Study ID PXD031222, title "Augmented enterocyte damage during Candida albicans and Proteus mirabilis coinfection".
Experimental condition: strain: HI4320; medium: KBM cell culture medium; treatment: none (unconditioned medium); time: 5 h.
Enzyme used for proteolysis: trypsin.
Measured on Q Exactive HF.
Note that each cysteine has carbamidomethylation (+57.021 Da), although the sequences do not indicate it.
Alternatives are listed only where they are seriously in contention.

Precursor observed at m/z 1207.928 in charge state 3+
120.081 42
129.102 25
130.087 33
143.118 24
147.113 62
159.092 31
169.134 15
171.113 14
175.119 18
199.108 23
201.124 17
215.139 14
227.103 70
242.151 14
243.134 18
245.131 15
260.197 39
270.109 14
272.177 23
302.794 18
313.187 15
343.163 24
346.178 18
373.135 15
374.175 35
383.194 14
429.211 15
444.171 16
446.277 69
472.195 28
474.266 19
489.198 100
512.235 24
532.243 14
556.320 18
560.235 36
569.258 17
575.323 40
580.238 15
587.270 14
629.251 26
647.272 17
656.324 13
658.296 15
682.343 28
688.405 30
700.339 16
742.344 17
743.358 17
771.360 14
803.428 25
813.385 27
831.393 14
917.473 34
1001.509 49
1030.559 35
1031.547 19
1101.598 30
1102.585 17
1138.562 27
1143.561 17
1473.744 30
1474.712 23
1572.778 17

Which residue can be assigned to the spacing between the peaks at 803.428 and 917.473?
The observed gap, 114.045, agrees with the residue mass of asparagine (N), 114.043.

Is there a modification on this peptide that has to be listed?
None to report.

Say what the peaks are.
147.113: y1 +K, 260.197: y2 +I, 446.277: y3 +W, 575.323: y4 +E, 688.405: y5 +L, 803.428: y6 +D, 917.473: y7 +N, 1030.559: y8 +L, 1101.598: y9 +A, 1572.778: y13, 171.113: b2 +GI, 587.270: b6, 831.393: b8 +IM, 1143.561: b11 +LQA, 129.102: y1-H2O, 130.087: y1-NH3, 569.258: b6-H2O, 682.343: b7-H2O, 813.385: b8-H2O, 143.118: a2, 199.108: internal-PE-CO, 201.124: internal-SL, 215.139: internal-TI, 227.103: internal-PE, 242.151: internal-LQ, 243.134: internal-IE, 245.131: internal-IM, 313.187: internal-LQA, 343.163: internal-LND, 346.178: internal-TIM, 373.135: internal-DEQ, 374.175: internal-FPE, 429.211: internal-LEW, 444.171: internal-DEQA, 489.198: internal-PEFD, 560.235: internal-PEFDA, 647.272: internal-PEFDAS, 120.081: Imm-F, 159.092: Imm-W

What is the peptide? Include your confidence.
GIEGETIMLQAFPEFDASLVDEQALNDLEWIK (prob. 99%)

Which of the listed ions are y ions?
y1, y2, y3, y4, y5, y6, y7, y8, y9 and y13.

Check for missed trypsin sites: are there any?
No site was missed.

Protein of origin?
Valine--tRNA ligase (valS, B4F2M9, Proteus mirabilis), residues 781 to 812.